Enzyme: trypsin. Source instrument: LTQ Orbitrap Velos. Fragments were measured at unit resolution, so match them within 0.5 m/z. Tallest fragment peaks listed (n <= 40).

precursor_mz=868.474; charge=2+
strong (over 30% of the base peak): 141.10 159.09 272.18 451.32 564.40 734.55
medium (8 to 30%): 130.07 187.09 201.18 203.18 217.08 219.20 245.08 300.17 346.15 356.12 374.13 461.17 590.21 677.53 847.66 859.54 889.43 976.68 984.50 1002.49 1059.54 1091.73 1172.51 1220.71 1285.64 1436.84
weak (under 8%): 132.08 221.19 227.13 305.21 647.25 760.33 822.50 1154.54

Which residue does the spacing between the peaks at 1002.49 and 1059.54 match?
The two peaks differ by 57.05; this matches glycine (G), residue mass 57.02.

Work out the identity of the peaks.
- 159.09: immonium W
- 272.18: a2
- 300.17: b2
- 451.32: y1
- 564.40: y2
- 677.53: y3
- 734.55: y4
- 760.33: b6
- 847.66: y5
- 859.54: p-H2O++
- 889.43: b7
- 976.68: y6
- 984.50: b8-H2O
- 1002.49: b8
- 1059.54: b9
- 1091.73: y7
- 1154.54: b10-H2O
- 1172.51: b10
- 1220.71: y8
- 1285.64: b11
- 1436.84: y10

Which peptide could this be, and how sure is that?
IWSEEDELGILK[iTRAQ8plex]
Estimated probability: 0.99

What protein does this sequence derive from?
Putative transcription factor (VvCHDh000053_2, A0A438BTU9), residues 206 to 217 (other genes whose proteins hold it: 3).

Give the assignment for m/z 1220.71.
The peak at m/z 1220.71 is y8: the last 8 residues (EDELGILK), charge 1+.

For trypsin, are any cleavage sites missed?
None present.